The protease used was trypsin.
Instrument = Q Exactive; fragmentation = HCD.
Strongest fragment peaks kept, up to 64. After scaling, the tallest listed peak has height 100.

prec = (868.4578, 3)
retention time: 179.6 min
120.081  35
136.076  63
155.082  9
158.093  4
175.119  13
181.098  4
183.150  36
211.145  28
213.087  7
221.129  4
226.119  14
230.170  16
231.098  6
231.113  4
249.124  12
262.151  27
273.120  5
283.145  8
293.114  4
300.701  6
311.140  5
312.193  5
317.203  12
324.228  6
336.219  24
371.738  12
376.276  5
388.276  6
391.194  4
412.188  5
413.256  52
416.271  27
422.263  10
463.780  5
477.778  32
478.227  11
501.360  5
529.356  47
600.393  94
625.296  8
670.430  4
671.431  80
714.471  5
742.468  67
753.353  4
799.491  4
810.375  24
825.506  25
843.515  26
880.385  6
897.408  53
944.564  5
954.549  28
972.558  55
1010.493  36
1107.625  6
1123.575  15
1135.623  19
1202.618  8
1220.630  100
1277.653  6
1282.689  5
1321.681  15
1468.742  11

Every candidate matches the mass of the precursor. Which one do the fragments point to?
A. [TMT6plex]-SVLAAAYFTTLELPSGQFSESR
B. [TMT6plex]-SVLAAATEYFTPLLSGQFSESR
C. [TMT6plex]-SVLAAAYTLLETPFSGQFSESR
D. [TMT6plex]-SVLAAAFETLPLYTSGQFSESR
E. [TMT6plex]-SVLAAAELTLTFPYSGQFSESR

B

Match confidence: almost certain
Labelled peaks:
  1220.630 y11
  600.393 b4
  671.431 b5
  742.468 b6
  136.076 Imm-Y
  972.558 b8
  897.408 y8
  529.356 b3
  1010.493 y9
  183.150 int PL-CO
  120.081 Imm-F
  954.549 b8-H2O
  211.145 int PL
  262.151 y2
  416.271 b2
  843.515 b7
  825.506 b7-H2O
  810.375 y7
  1135.623 b9
  230.170 intact tag
  1321.681 y12
  1123.575 y10
  175.119 y1
  249.124 int FT
  317.203 b1
  1468.742 y13
  478.227 y4
  283.145 int YF-CO
  625.296 y5
  1202.618 y11-H2O
  213.087 int TE-H2O
  388.276 a2
  324.228 int PLL
  880.385 y8-NH3
  231.098 int TE
  1107.625 a9
  944.564 a8
  312.193 int TPL
  412.188 int YFT
  311.140 int YF
  501.360 a3
  1282.689 b10
  714.471 a6
  273.120 int SGQ
  158.093 y1-NH3
  753.353 y6
  293.114 int EY
  391.194 y3
  231.113 int FT-H2O
  221.129 int FT-CO